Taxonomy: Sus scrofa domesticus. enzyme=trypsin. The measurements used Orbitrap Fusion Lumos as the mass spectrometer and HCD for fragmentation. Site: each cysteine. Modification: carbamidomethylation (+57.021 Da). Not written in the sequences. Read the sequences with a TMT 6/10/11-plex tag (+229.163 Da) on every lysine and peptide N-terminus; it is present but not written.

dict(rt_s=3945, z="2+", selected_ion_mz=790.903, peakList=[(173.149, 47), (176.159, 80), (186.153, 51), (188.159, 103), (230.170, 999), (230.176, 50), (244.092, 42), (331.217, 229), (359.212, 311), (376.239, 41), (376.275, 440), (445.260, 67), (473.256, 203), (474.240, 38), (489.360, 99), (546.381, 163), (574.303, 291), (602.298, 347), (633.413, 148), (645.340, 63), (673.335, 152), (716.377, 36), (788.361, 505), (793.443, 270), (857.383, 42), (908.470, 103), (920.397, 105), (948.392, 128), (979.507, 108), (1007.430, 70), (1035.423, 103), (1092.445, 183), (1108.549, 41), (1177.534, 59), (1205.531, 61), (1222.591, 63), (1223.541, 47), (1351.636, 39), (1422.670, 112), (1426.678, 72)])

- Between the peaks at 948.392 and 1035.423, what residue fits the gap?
  A residue mass of 87.032, that of serine (S), matches the observed gap of 87.031.

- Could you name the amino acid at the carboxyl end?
  Lysine, K.

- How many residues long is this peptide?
  The peptide is 10 residues long.

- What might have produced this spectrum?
  ENEADCSGLK, 99%

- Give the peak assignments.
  {"tag ion": 230.170, "int(NE)": 244.092, "a1": 331.217, "b1": 359.212, "y1": 376.275, "a2": 445.260, "b2": 473.256, "y2": 489.360, "y3": 546.381, "a3": 574.303, "b3": 602.298, "y4": 633.413, "a4": 645.340, "b4": 673.335, "b5": 788.361, "y5": 793.443, "y6": 908.470, "a6": 920.397, "b6": 948.392, "y7": 979.507, "a7": 1007.430, "b7": 1035.423, "b8": 1092.445, "y8": 1108.549, "a9": 1177.534, "b9": 1205.531, "y9": 1222.591}